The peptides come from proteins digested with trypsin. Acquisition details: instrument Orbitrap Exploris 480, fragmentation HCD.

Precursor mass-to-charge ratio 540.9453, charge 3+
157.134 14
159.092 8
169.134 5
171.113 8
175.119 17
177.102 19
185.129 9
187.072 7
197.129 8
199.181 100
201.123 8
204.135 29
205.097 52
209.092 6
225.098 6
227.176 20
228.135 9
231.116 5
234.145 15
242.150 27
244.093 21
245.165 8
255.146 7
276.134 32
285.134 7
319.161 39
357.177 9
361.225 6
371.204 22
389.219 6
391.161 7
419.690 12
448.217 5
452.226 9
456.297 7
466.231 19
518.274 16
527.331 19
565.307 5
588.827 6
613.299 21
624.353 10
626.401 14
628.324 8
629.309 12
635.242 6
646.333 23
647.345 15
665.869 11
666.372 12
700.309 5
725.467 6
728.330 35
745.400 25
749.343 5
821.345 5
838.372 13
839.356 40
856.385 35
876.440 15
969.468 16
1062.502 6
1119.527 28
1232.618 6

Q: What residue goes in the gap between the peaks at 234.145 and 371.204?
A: The step is 137.059; histidine (H) has residue mass 137.059 and matches it.

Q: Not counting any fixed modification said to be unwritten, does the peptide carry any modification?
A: None.

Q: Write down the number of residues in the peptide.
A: The peptide has 15 residues.

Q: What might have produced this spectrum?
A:
* FGALLGGEMVQFHSK: 99%

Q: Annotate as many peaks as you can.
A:
| m/z | ion |
|---|---|
| 205.10 | b2 |
| 276.13 | b3 |
| 1119.53 | y10 |
| 242.15 | int GAL |
| 646.33 | y5 |
| 371.20 | y3 |
| 244.09 | int GGE |
| 177.10 | a2 |
| 518.27 | y4 |
| 876.44 | b9 |
| 234.15 | y2 |
| 629.31 | y5-NH3 |
| 228.14 | int LGG |
| 357.18 | int LGGE |
| 628.32 | y5-H2O |
| 361.23 | a4 |
| 389.22 | b4 |
| 1062.50 | y9 |
| 1232.62 | y11 |

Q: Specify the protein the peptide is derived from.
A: Dynein heavy chain, cytoplasmic (A0A8R2M4E9), residues 1132 to 1146 (shared; other genes: 4).

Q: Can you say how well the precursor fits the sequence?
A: Compared with the calculated m/z (540.9449), the error amounts to +0.7 ppm.